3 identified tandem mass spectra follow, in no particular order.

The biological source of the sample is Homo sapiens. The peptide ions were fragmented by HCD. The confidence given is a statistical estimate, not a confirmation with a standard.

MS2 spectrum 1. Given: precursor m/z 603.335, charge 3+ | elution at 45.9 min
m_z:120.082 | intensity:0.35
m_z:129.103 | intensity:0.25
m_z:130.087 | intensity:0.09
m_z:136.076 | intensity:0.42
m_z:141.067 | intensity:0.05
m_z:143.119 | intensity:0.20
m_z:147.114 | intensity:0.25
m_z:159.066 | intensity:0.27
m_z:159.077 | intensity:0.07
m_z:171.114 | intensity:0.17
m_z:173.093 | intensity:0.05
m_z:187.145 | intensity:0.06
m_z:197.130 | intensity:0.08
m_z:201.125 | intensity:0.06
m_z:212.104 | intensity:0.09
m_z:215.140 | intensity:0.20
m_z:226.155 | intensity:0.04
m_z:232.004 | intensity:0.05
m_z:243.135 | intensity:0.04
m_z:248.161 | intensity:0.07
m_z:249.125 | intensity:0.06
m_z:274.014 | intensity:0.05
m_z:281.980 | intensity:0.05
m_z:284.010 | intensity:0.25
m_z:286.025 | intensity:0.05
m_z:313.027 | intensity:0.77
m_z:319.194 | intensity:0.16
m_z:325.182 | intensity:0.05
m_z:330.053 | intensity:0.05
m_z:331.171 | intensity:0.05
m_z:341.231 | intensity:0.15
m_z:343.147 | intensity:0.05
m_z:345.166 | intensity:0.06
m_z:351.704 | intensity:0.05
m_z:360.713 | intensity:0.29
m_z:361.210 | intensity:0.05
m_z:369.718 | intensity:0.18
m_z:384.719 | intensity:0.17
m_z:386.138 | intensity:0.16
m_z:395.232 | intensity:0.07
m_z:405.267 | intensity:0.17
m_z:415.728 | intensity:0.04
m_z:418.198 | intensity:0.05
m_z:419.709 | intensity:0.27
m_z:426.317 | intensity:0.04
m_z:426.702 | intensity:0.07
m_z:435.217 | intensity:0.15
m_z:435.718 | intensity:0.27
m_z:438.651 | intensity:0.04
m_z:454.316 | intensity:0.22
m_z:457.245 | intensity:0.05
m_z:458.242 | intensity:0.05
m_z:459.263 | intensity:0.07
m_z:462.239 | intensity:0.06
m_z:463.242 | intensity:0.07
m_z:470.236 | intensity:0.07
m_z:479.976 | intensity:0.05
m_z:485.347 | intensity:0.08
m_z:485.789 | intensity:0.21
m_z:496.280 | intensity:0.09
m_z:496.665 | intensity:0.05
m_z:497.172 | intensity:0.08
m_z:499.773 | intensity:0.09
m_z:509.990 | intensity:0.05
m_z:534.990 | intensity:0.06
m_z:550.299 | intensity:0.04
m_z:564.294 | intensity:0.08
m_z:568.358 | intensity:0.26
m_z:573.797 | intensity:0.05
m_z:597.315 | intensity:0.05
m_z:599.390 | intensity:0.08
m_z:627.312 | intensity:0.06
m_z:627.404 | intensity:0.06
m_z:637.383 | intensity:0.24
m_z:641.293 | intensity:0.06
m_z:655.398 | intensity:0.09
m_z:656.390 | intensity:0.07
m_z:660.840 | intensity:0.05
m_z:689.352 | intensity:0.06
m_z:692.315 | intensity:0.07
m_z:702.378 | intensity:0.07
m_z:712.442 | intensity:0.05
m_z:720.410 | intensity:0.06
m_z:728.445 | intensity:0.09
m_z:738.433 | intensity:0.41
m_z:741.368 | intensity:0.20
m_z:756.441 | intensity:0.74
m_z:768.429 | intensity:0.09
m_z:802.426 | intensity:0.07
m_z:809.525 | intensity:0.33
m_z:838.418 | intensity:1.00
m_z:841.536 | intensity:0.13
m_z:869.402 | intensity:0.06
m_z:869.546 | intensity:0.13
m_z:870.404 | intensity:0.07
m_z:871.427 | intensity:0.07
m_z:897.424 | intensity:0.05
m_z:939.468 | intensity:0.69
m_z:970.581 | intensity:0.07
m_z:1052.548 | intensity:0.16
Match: KVIINSTITPNMTFTK (confidence 0.90)
Modified residues: none
Stretches of unproven order: K1-T7
Fragment matches:
| m/z | ion |
|---|---|
| 120.082 | imm(F) |
| 129.103 | y1-H2O |
| 130.087 | y1-NH3 |
| 147.114 | y1 |
| 248.161 | y2 |
| 343.147 | internal PNM |
| 395.232 | y3 |
| 419.709 | y7++ |
| 470.236 | y8++ |
| 496.280 | y4 |
| 627.312 | y5 |
| 692.315 | internal PNMTFT |
| 741.368 | y6 |
| 838.418 | y7 |
| 869.546 | b8 |
| 939.468 | y8 |
| 1052.548 | y9 |

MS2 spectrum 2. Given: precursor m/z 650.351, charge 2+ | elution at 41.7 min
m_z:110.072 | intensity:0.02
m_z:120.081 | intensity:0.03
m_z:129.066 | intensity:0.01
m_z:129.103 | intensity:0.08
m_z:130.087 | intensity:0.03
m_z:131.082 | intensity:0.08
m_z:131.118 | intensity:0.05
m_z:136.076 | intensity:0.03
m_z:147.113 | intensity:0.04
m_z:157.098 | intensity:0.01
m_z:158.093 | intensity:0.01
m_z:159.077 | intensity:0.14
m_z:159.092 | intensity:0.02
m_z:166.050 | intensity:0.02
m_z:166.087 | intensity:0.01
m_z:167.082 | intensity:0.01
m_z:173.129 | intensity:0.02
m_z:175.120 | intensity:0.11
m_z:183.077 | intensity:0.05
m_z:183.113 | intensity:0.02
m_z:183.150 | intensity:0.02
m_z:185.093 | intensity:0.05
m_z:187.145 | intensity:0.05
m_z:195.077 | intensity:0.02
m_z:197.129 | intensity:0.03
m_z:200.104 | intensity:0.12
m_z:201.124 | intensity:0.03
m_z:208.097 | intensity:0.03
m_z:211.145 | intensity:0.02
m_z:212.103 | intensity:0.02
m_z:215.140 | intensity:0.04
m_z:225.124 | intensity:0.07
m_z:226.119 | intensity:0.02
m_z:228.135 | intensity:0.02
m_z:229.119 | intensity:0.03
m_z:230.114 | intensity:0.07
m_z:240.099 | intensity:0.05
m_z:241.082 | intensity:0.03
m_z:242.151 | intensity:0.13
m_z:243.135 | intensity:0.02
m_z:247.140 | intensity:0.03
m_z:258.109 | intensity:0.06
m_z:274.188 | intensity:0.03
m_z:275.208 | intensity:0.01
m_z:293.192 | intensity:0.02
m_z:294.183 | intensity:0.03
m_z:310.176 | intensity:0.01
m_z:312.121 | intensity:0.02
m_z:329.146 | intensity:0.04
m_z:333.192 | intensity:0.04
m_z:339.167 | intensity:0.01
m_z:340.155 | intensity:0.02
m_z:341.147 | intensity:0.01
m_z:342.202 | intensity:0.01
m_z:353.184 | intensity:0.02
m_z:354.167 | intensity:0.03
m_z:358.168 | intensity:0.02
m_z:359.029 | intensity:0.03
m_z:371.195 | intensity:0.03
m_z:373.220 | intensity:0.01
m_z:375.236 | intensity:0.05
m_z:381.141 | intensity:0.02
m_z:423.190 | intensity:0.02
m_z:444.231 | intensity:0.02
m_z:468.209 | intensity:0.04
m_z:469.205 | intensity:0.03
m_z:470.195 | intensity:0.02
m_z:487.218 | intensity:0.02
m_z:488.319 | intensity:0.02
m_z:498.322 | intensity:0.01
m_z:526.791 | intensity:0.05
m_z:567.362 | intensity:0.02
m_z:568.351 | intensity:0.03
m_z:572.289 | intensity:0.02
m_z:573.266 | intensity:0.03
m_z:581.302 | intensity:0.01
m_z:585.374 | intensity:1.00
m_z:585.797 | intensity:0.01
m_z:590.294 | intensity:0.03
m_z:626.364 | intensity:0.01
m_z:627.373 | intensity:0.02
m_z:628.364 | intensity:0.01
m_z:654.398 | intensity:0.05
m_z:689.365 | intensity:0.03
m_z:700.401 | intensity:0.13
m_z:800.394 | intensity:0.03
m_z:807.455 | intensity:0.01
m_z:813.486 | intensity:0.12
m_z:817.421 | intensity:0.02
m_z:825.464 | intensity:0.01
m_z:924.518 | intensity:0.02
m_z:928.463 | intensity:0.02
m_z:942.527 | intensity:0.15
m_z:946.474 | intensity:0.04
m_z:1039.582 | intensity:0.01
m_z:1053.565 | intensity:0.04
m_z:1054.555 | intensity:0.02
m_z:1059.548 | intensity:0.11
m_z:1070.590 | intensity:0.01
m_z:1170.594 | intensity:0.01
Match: SAAQELDPLTVR (confidence 0.99)
Modified residues: none
Stretches of unproven order: S1-A2
Fragment matches:
| m/z | ion |
|---|---|
| 131.082 | a2 |
| 158.093 | y1-NH3 |
| 159.077 | b2 |
| 173.129 | internal TV-CO |
| 175.120 | y1 |
| 183.113 | internal TV-H2O |
| 183.150 | internal PL-CO |
| 187.145 | internal LT-CO |
| 197.129 | internal LT-H2O |
| 200.104 | internal AQ |
| 201.124 | internal TV |
| 211.145 | internal PL |
| 212.103 | b3-H2O |
| 215.140 | internal LT |
| 225.124 | internal EL-H2O |
| 229.119 | internal LD |
| 230.114 | b3 |
| 240.099 | internal QE-H2O |
| 243.135 | internal EL |
| 258.109 | internal QE |
| 274.188 | y2 |
| 329.146 | internal AQE |
| 341.147 | b4-NH3 |
| 353.184 | internal QEL-H2O |
| 371.195 | internal QEL |
| 375.236 | y3 |
| 469.205 | b5-H2O |
| 470.195 | b5-NH3 |
| 487.218 | b5 |
| 488.319 | y4 |
| 526.791 | y9-H2O++ |
| 567.362 | y5-H2O |
| 568.351 | y5-NH3 |
| 585.374 | y5 |
| 700.401 | y6 |
| 813.486 | y7 |
| 924.518 | y8-H2O |
| 942.527 | y8 |
| 1053.565 | y9-NH3 |
| 1070.590 | y9 |

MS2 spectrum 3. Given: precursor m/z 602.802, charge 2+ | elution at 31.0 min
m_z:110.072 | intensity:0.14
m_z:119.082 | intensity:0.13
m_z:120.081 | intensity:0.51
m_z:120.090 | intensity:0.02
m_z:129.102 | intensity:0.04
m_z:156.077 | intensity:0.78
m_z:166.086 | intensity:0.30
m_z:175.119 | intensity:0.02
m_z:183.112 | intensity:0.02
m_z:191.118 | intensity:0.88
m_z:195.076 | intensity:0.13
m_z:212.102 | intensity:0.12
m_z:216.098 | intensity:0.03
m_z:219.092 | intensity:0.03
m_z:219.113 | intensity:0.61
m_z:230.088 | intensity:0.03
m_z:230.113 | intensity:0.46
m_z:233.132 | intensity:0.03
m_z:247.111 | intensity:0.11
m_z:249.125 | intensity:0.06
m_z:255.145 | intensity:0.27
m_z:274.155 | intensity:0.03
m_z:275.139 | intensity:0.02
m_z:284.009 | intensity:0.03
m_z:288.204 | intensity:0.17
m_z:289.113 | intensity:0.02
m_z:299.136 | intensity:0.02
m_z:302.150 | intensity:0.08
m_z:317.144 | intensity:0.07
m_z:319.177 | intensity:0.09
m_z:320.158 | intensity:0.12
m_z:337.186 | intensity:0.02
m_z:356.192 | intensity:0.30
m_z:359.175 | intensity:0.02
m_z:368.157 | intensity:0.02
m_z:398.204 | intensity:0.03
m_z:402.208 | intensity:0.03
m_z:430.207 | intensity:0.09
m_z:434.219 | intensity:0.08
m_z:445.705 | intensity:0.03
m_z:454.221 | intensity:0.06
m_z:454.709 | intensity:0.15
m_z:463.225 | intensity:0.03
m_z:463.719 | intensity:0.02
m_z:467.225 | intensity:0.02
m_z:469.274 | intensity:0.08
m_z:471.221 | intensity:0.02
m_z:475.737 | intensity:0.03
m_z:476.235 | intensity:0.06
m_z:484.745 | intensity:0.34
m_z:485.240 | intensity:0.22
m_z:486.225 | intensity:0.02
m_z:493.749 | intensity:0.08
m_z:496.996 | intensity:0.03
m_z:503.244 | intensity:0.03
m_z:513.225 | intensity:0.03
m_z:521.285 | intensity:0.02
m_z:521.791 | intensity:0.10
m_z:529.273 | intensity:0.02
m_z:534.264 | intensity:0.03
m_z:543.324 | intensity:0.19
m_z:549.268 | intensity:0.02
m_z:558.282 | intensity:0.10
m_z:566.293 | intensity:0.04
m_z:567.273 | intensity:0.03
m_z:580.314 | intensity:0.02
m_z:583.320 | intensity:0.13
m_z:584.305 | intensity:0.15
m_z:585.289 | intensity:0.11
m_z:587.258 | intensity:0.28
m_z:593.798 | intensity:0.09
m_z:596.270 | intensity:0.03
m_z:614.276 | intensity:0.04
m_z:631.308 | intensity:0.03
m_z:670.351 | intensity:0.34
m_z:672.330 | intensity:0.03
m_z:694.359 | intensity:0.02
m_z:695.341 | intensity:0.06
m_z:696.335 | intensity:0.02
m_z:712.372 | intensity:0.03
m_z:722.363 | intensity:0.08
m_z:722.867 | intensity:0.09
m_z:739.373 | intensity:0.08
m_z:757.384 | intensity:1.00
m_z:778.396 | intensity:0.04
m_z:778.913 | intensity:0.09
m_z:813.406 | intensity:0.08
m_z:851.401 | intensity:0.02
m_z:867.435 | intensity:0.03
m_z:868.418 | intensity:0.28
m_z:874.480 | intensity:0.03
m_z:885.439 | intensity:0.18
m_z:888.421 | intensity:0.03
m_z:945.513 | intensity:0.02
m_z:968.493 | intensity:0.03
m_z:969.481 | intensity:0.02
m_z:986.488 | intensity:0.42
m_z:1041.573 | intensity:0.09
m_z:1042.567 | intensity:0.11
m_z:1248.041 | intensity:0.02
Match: AFTQSSNLTVH (confidence 0.99)
Modified residues: none
Stretches of unproven order: A1-F2
Fragment matches:
| m/z | ion |
|---|---|
| 110.072 | imm(H) |
| 120.081 | imm(F) |
| 156.077 | y1 |
| 191.118 | a2 |
| 212.102 | internal TQ-H2O |
| 216.098 | internal QS |
| 219.113 | b2 |
| 230.113 | internal TQ |
| 249.125 | internal FT |
| 255.145 | y2 |
| 289.113 | internal SSN |
| 299.136 | internal TQS-H2O |
| 302.150 | b3-H2O |
| 317.144 | internal TQS |
| 320.158 | b3 |
| 356.192 | y3 |
| 430.207 | b4-H2O |
| 434.219 | y8-H2O++ |
| 469.274 | y4 |
| 484.745 | y9-H2O++ |
| 485.240 | y9-NH3++ |
| 493.749 | y9++ |
| 558.282 | y10-H2O++ |
| 566.293 | y5-NH3 |
| 583.320 | y5 |
| 593.798 | prec-H2O++ |
| 670.351 | y6 |
| 739.373 | y7-H2O |
| 757.384 | y7 |
| 867.435 | y8-H2O |
| 868.418 | y8-NH3 |
| 885.439 | y8 |
| 986.488 | y9 |